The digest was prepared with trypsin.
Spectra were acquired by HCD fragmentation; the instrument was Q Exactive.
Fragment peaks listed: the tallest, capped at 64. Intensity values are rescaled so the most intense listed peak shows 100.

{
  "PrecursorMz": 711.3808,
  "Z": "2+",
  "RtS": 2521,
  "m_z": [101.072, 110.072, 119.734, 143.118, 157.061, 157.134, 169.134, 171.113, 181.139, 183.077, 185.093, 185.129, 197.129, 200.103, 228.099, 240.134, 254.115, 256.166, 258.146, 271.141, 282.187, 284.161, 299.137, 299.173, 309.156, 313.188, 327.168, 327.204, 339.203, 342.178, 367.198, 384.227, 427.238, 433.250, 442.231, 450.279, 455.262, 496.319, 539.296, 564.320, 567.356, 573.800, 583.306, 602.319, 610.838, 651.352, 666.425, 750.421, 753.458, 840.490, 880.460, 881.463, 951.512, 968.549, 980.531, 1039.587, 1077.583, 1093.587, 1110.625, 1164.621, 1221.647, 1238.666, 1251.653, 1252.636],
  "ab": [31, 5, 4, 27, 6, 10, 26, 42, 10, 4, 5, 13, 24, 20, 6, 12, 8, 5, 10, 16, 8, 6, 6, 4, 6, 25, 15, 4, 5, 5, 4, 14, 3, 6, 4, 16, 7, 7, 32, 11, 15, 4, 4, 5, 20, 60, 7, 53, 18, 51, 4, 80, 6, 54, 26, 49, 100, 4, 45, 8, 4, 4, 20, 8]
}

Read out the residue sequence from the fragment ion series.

The neutral mass is 1420.747 Da for the 2+ precursor at m/z 711.3808.

The y ions, taken from the C-terminus, build up from water plus a proton (19.018):
y1 181.139: +162.121 = R(+6.02)
y2 282.187: +101.048 = T
y4 450.279: +168.092 = possibly A + P
y5 564.320: +114.041 = N
y6 651.352: +87.032 = S
y7 750.421: +99.069 = V
y8 881.463: +131.042 = M
y9 980.531: +99.068 = V
y10 1077.583: +97.052 = P
y11 1164.621: +87.038 = S
y12 1251.653: +87.032 = S
From the end of the y ladder to the whole peptide (MH+): 170.10 = possibly A + V, or G + L/I

Take a proton (1.007) as the start and read the b series from the N-terminus:
b2 171.113: +170.106 = possibly A + V, or G + L/I
b3 258.146: +87.033 = S
b5 442.231: +184.085 = possibly P + S

These steps get as far as <170.106>SSPVMVSN<168.092>TR(+6), leaving the gaps open.

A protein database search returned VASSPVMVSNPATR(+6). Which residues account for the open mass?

170.106 = VA (calculated 170.106)
168.092 = PA (calculated 168.090)
Total: 1420.744 Da calculated, 1420.747 Da from the precursor.

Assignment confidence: 99%
Peaks accounted for: a2 143.118, PV-CO internal 169.134, b2 171.113, y1 181.139, SP internal 185.093, PV internal 197.129, b3-H2O 240.134, b3 258.146, y2 282.187, SPV internal 284.161, SNP internal 299.137, b4-H2O 327.168, y7-NH3++ 367.198, PVMV internal 427.238, y4-NH3 433.250, b5 442.231, y4 450.279, y10++ 539.296, y5 564.320, y6 651.352, y7 750.421, y8 881.463, y9 980.531, y10 1077.583, y11 1164.621, y12 1251.653